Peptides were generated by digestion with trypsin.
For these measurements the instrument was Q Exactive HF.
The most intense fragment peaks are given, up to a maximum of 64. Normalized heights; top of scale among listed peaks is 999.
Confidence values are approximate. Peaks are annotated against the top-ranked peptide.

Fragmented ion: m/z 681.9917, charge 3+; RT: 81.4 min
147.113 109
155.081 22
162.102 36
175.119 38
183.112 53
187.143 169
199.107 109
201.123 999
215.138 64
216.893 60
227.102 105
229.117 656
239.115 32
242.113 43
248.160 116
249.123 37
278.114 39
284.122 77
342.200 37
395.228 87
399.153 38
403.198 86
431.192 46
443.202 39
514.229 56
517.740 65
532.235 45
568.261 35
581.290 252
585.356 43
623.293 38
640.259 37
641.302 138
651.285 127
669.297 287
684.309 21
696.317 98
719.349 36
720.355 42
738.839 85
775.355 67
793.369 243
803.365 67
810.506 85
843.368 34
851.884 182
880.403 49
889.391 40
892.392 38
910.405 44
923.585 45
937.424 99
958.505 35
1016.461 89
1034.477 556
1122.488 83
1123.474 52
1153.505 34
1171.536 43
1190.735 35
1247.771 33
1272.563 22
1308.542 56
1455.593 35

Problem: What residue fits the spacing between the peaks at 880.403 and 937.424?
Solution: With a residue mass of 57.021, glycine (G) matches the gap of 57.021.

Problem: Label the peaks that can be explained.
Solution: y1 +K (147.113), y2 +T (248.160), y3 +F (395.228), y5 +GE (581.290), y6 +N(+0.98) (696.317), y7 +P (793.369), y8 +S (880.403), y9 +G (937.424), y10 +P (1034.477), y10++ (517.740), y11 +H (1171.536), y14++ +GFT (738.839), y15++ +E (803.365), y16++ +P (851.884), y16+++ (568.261), b2 +DL (229.117), b3 +L (342.200), y7-H2O (775.355), y10-H2O (1016.461), y16-NH3++ (843.368), a2 (201.123), int PG (155.081), int PE-CO (199.107), int PE (227.102), int TH (239.115), int PGS (242.113), int FT (249.123), int PEG (284.122), int PEGF (431.192), int GFTH (443.202), int PEGFT (532.235), int PEGFTH (669.297)

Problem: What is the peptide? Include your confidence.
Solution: DLLPEGFTHPGSPN(+0.98)GEFTK - 0.99